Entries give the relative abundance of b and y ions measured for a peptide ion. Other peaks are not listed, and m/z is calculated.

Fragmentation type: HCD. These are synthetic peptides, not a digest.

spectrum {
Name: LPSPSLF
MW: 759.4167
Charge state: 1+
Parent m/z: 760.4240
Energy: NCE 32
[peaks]
463.255 : 10000 y4 | 298.176 : 5601 b3
647.340 : 3000 y6 | 482.261 : 2500 b5
595.345 : 2200 b6 | 279.170 : 2000 y2
211.144 : 1600 b2 | 550.287 : 1100 y5
366.202 : 700 y3 | 166.086 : 600 y1
395.229 : 500 b4
}

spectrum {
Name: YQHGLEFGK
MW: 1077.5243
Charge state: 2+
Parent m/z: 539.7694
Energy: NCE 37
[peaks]
650.351 : 10000 y6 | 787.410 : 9600 y7
394.208 : 8599 y7(2+) | 204.134 : 7700 y2
351.203 : 7300 y3 | 147.113 : 3999 y1
292.129 : 2700 b2 | 480.245 : 2700 y4
429.188 : 2600 b3 | 300.150 : 2100 b5(2+)
593.329 : 2000 y5 | 728.336 : 1700 b6
599.294 : 1200 b5 | 486.210 : 1100 b4
875.405 : 300 b7 | 932.426 : 300 b8
364.672 : 200 b6(2+)
}

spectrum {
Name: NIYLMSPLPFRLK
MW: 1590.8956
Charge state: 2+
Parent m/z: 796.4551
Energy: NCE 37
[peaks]
391.198 : 10000 b3 | 957.588 : 10000 y8
870.556 : 9844 y7 | 1088.629 : 9385 y9
228.134 : 9229 b2 | 1201.713 : 5229 y10
660.419 : 4614 y5 | 1364.776 : 4153 y11
504.282 : 1384 b4 | 773.503 : 769 y6
416.298 : 461 y3 | 147.113 : 308 y1
563.366 : 308 y4
}

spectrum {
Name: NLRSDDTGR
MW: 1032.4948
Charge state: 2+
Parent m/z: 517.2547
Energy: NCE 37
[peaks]
333.188 : 10000 y3 | 701.321 : 8101 b6
650.274 : 3899 y6 | 175.119 : 2900 y1
586.294 : 2500 b5 | 448.215 : 2400 y4
859.390 : 1000 b8 | 228.134 : 900 b2
384.235 : 800 b3 | 563.242 : 700 y5
232.140 : 500 y2 | 403.691 : 500 y7(2+)
802.369 : 500 b7 | 460.233 : 400 y8(2+)
430.199 : 200 b8(2+) | 471.267 : 200 b4
}

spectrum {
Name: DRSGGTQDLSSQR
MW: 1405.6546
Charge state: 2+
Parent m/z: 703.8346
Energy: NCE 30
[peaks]
646.321 : 10000 y12(2+) | 590.326 : 4299 y5
817.344 : 3999 b8 | 1135.534 : 1000 y11
175.119 : 800 y1 | 930.428 : 800 b9
477.242 : 600 y4 | 272.135 : 500 b2
702.317 : 500 b7 | 705.353 : 500 y6
1232.550 : 500 b12 | 409.175 : 400 b8(2+)
934.459 : 400 y8 | 1048.502 : 400 y10
991.480 : 300 y9 | 1017.460 : 300 b10
1104.492 : 300 b11 | 390.210 : 200 y3
}

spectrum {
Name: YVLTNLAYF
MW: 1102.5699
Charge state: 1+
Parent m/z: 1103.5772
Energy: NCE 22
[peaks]
775.435 : 10000 b7 | 938.498 : 9302 b8
704.398 : 7500 b6 | 591.314 : 2600 b5
841.445 : 1500 y7 | 627.314 : 1200 y5
728.361 : 1200 y6 | 477.271 : 700 b4
376.223 : 400 b3
}